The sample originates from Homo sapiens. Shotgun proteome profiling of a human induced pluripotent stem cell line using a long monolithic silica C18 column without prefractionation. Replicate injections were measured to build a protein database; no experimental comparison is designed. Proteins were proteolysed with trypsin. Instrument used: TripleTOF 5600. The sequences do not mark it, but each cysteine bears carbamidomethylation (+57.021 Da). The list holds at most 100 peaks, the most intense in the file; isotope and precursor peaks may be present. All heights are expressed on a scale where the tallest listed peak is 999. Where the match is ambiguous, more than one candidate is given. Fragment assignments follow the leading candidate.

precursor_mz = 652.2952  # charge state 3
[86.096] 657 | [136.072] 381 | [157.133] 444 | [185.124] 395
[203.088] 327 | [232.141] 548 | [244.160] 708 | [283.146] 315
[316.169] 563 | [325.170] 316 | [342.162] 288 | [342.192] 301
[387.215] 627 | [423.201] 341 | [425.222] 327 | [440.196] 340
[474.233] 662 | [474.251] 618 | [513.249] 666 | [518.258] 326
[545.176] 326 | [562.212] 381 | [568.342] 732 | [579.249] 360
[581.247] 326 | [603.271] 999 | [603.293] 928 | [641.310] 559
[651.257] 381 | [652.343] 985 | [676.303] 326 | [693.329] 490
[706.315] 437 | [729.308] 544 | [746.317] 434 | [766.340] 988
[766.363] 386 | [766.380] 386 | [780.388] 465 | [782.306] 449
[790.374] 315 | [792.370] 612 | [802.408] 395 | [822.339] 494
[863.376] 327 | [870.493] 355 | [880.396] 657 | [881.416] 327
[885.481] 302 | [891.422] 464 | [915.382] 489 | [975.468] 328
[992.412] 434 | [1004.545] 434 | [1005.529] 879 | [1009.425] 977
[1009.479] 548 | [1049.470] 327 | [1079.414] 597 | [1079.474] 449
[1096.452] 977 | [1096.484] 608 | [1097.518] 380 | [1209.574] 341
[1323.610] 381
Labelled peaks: y(6) (766.340), y(8) (1009.425), y(9) (1096.452), y(5) (603.293), immonium L/I (86.096), y(7) (880.396), b(4) (387.215), y(4) (474.251), b(3) (316.169), y(2) (232.141), b(7)-NH3 (729.308), a(2) (157.133), y(8)-NH3 (992.412), y(11) (1323.610), y(10) (1209.574), y(7)-NH3 (863.376), b(5) (518.258), y(3)-H2O (342.192)
Call: ALMAMNNLSENYENQGR [99%]
Modified residues: none
Formula: C79H127N25O29S2
Monoisotopic mass: 1953.8673 Da
Intensity explained: 33%
Bonds covered: 12 of 16
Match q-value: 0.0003
Neutral mass: 1953.864 Da